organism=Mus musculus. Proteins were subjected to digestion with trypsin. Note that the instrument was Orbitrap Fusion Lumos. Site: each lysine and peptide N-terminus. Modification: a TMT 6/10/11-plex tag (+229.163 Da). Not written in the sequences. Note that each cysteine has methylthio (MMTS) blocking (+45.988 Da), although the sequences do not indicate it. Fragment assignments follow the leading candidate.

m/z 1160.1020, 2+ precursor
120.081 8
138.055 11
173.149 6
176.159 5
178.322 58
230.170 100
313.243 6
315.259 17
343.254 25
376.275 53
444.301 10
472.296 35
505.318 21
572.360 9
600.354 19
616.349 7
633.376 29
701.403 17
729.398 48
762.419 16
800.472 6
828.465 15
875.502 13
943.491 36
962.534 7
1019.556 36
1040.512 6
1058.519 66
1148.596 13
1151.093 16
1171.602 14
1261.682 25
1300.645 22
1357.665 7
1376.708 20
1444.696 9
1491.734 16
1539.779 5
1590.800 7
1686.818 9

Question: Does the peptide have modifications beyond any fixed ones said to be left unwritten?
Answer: Yes, specifically deamidation on Q4.

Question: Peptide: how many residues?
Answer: Residue count: 16.

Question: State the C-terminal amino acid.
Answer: Residue: lysine (K).

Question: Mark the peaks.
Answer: 376.275 = y1; 505.318 = y2; 633.376 = y3; 762.419 = y4; 875.502 = y5; 962.534 = y6; 1019.556 = y7; 1148.596 = y8; 1261.682 = y9; 1376.708 = y10; 1491.734 = y11; 1590.800 = y12; 343.254 = b1; 472.296 = b2; 600.354 = b3; 729.398 = b4; 828.465 = b5; 943.491 = b6; 1058.519 = b7; 1171.602 = b8; 1300.645 = b9; 1357.665 = b10; 1444.696 = b11; 1686.818 = b13; 616.349 = y3-NH3; 1040.512 = b7-H2O; 1539.779 = b12-H2O; 315.259 = a1; 444.301 = a2; 572.360 = a3; 701.403 = a4; 800.472 = a5; 1151.093 = precursor-H2O 2+; 230.170 = intact tag

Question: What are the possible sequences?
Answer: LEQQ(+0.98)VDDLEGSLEQEK
Confidence: 98%

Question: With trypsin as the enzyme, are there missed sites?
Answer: There are none.

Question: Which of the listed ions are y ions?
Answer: y1, y2, y3, y4, y5, y6, y7, y8, y9, y10, y11 and y12.

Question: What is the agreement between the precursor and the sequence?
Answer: That is an error of 0.0 ppm, since the calculated m/z is 1160.1020.